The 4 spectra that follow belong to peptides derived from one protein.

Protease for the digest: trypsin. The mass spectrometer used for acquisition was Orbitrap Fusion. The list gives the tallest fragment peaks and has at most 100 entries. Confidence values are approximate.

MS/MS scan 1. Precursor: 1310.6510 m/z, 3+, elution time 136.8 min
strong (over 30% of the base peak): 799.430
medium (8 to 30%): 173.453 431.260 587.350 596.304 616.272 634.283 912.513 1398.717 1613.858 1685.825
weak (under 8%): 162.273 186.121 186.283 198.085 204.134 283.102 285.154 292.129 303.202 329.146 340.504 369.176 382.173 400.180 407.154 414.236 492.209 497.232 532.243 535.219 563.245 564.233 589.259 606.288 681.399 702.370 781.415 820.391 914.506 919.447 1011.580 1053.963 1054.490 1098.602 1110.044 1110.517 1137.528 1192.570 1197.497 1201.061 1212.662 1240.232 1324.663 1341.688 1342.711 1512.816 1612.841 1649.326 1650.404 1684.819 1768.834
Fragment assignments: 204.134 y_2+ +GK; 303.202 y_3+ +V; 431.260 y_4+ +Q; 587.350 y_6+ +GV; 702.370 y_7+ +D; 799.430 y_8+ +P; 912.513 y_9+ +I; 1011.580 y_10+ +V; 1098.602 y_11+ +S; 1212.662 y_12+ +N; 1341.688 y_13+ +E; 1398.717 y_14+ +G; 1612.841 y_16+ +TI; 285.154 b_4+; 400.180 b_5+ +D; 563.245 b_6+ +Y; 634.283 b_7+ +A; 1197.497 b_12+; 186.121 y_2-H2O+; 414.236 y_4-NH3+; 781.415 y_8-H2O+; 1324.663 y_13-NH3+; 382.173 b_5-H2O+; 616.272 b_7-H2O+; 1201.061 b_22-H2O++; 606.288 a_7+; 292.129 int YQ; 329.146 int GVGD; 369.176 int PDGV; 407.154 int YDQ; 497.232 int PDGVQ; 596.304 int PDGVQV; 1613.858 y_16+ isotope
Likeliest peptide: AGVGDYAPSTYDQKVYQFDLVTIGENSVIPDGVQVGK (prob. 99%)

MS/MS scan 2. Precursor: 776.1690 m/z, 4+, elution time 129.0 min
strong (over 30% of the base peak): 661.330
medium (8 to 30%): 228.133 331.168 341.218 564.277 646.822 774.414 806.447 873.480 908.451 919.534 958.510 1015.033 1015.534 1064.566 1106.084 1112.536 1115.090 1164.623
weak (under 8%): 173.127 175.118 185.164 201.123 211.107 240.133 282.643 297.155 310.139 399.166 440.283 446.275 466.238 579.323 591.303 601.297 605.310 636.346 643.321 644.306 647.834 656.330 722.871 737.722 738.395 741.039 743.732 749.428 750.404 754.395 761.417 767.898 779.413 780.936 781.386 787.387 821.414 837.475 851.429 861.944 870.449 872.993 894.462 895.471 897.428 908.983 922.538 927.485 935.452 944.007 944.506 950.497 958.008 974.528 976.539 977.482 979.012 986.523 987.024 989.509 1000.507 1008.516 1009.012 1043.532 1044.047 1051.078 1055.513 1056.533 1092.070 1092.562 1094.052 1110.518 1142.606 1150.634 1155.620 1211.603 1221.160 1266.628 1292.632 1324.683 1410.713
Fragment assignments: 175.118 y_1+ +R; 564.277 y_4+ +PYE; 282.643 y_4++; 661.330 y_5+ +P; 331.168 y_5++; 774.414 y_6+ +L; 873.480 y_7+ +V; 974.528 y_8+ +T; 950.497 y_17++; 1043.532 y_18++ +W; 1092.070 y_19++ +P; 228.133 b_2+ +LN; 466.238 b_4+ +TH; 579.323 b_5+ +I; 636.346 b_6+ +G; 749.428 b_7+ +I; 806.447 b_8+ +G; 919.534 b_9+ +I; 958.008 b_17++; 986.523 b_18++ +G; 1015.033 b_19++ +G; 1064.566 b_20++ +V; 1115.090 b_21++ +T; 743.732 b_21+++; 1164.623 b_22++ +V; 1221.160 b_23++ +L; 643.321 y_5-H2O+; 644.306 y_5-NH3+; 211.107 b_2-NH3+; 1106.084 b_21-H2O++; 1155.620 b_22-H2O++; 173.127 int VT-CO; 201.123 int VT; 341.218 int IGIG; 399.166 int PWD; 958.510 b_17++ isotope; 987.024 b_18++ isotope; 1015.534 b_19++ isotope; 1092.562 y_19++ isotope
Likeliest peptide: LNTHIGIGIPWDLDRNVGGVTVLPPYER (prob. 99%)

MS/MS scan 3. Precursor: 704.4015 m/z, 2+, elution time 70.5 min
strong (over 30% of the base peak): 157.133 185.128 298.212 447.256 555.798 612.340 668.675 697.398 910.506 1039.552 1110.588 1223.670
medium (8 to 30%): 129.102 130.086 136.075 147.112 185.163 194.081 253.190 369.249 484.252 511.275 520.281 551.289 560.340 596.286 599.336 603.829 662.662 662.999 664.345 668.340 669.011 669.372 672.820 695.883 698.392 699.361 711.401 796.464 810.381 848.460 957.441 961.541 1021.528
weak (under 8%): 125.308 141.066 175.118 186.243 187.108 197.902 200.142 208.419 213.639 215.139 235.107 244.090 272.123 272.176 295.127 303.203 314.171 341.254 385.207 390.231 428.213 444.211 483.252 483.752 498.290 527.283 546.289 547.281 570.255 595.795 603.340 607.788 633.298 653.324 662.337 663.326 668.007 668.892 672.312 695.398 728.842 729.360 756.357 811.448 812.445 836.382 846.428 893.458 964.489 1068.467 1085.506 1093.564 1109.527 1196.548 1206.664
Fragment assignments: 147.112 y_1+ +K; 303.203 y_3+ +GV; 390.231 y_4+ +S; 447.256 y_5+ +G; 560.340 y_6+ +I; 697.398 y_7+ +H; 796.464 y_8+ +V; 910.506 y_9+ +N; 1039.552 y_10+ +E; 520.281 y_10++; 1110.588 y_11+ +A; 555.798 y_11++; 1223.670 y_12+ +I; 185.128 b_2+ +AI; 298.212 b_3+ +I; 369.249 b_4+ +A; 498.290 b_5+ +E; 612.340 b_6+ +N; 711.401 b_7+ +V; 848.460 b_8+ +H; 961.541 b_9+ +I; 129.102 y_1-H2O+; 130.086 y_1-NH3+; 1021.528 y_10-H2O+; 511.275 y_10-H2O++; 1093.564 y_11-NH3+; 547.281 y_11-NH3++; 603.340 y_12-H2O++; 603.829 y_12-NH3++; 157.133 a_2+; 341.254 a_4+; 695.398 p-H2O++; 695.883 p-NH3++; 244.090 int EN; 314.171 int IAE; 428.213 int IAEN
Likeliest peptide: AIIAENVHIGSGVK (prob. 99%)

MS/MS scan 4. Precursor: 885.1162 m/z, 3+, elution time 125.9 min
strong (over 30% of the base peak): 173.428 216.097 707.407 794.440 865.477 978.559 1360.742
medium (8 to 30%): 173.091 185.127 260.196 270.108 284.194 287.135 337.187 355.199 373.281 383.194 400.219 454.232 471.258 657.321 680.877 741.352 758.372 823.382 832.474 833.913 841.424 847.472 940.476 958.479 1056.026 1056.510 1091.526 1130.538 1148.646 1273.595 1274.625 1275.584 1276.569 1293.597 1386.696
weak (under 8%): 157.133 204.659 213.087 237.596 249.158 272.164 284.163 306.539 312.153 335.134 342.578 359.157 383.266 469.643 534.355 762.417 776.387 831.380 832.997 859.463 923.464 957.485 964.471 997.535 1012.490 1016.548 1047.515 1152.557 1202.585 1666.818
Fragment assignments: 260.196 y_2+ +IK; 373.281 y_3+ +I; 707.407 y_6+ +GNY; 794.440 y_7+ +S; 865.477 y_8+ +A; 978.559 y_9+ +L; 1360.742 y_13+; 680.877 y_13++; 762.417 y_14++ +Y; 216.097 b_2+ +NT; 287.135 b_3+ +A; 400.219 b_4+ +I; 471.258 b_5+ +A; 657.321 b_7+ +GE; 758.372 b_8+ +T; 958.479 b_10+ +TV; 1130.538 b_12+ +GD; 1293.597 b_13+ +Y; 847.472 y_8-H2O+; 270.108 b_3-NH3+; 383.194 b_4-NH3+; 454.232 b_5-NH3+; 940.476 b_10-H2O+; 1275.584 b_13-H2O+; 1276.569 b_13-NH3+; 157.133 int AI-CO; 173.091 int TA; 185.127 int AI; 213.087 int PD; 335.134 int GNY; 359.157 int AGET
Likeliest peptide: NTAIAGETTVGDYPDGLLASGNYIIK (prob. 99%)

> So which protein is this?
Putative glucose-1-phosphate adenylyltransferase (CLOSTASPAR_00764, C0CUS2, [Clostridium] asparagiforme).

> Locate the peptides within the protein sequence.
LNTHIGIGIPWDLDRNVGGVTVLPPYER (34-61), AIIAENVHIGSGVK (311-324), AGVGDYAPSTYDQKVYQFDLVTIGENSVIPDGVQVGK (325-361), NTAIAGETTVGDYPDGLLASGNYIIK (362-387).

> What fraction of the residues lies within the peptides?
Covered: 105 of 392 residues = 27%.